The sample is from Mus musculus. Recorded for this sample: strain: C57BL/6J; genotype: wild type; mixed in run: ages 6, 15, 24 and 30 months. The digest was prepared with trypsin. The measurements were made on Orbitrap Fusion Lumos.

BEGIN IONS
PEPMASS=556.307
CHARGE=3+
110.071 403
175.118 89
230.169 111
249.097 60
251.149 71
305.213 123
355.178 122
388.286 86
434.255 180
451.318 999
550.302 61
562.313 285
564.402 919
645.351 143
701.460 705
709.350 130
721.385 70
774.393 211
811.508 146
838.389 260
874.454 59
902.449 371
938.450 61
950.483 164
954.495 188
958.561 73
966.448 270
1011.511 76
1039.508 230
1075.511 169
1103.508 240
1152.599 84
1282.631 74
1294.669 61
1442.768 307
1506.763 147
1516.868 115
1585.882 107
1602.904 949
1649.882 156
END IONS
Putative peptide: (tmtpro)-EQM(ox)EQHLK(tmtpro)
Confidence in the match: secure
Molecular formula: C59[13C]14H121N15[15N]4O22S
Monoisotopic mass: 1665.9005 Da
Intensity explained: 68%
Bonds covered: 7 of 7
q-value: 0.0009
Measured neutral mass: 1665.899 Da
Order taken from the database: none
Peak assignments:
ion	m/z
H immonium	110.071
HL internal	251.149
intact tag	305.213
b1	434.255
y1	451.318
precursor-H2O³⁺	550.302
b2	562.313
y2	564.402
b3-CH4SO	645.351
y3	701.460
b3	709.350
b4-CH4SO	774.393
y4-H2O	811.508
b4	838.389
b5-CH4SO	902.449
a5	938.450
y5	958.561
b5	966.448
b6-CH4SO	1039.508
a6	1075.511
b6	1103.508
b7-CH4SO	1152.599